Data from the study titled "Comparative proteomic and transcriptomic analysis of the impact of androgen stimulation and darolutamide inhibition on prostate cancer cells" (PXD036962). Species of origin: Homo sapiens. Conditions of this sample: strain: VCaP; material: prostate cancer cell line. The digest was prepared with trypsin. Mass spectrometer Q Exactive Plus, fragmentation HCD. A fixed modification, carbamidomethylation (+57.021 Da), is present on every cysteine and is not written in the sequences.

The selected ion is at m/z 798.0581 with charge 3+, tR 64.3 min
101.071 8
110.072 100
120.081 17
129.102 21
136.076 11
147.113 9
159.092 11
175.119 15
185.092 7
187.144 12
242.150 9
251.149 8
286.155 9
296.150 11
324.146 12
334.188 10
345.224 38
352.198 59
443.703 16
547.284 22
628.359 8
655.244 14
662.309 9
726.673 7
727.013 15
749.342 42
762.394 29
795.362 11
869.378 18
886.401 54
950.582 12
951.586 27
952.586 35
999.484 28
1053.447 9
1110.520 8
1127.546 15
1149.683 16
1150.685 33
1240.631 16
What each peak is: 175.119 is y1; 345.224 is y3; 547.284 is y5; 662.309 is y6; 749.342 is y7; 886.401 is y8; 443.703 is y8^2; 999.484 is y9; 1127.546 is y10; 1240.631 is y11; 762.394 is y14^2; 352.198 is b3; 869.378 is b7; 1110.520 is y10-17; 334.188 is b3-18; 187.144 is a2; 185.092 is internal-PS; 242.150 is internal-LQ; 251.149 is internal-LH; 296.150 is internal-HW-28; 324.146 is internal-HW; 101.071 is imm. Q; 110.072 is imm. H; 159.092 is imm. W
ID: TLHWDTDPSVLQLHSDSDLGR - 0.99
Modifications: none | Calculated monoisotopic mass: 2391.1455 Da | Precursor mass error: +2.9 ppm | Intensity explained: 69% | Protein match: Cytoplasmic dynein 1 intermediate chain 2 (DYNC1I2, Q13409) | Protein positions: 113-133 | Organism: Homo sapiens | Order not fixed by the main ion series: T1-H3, W4-D7, P8-V10, S17-D18, L19-G20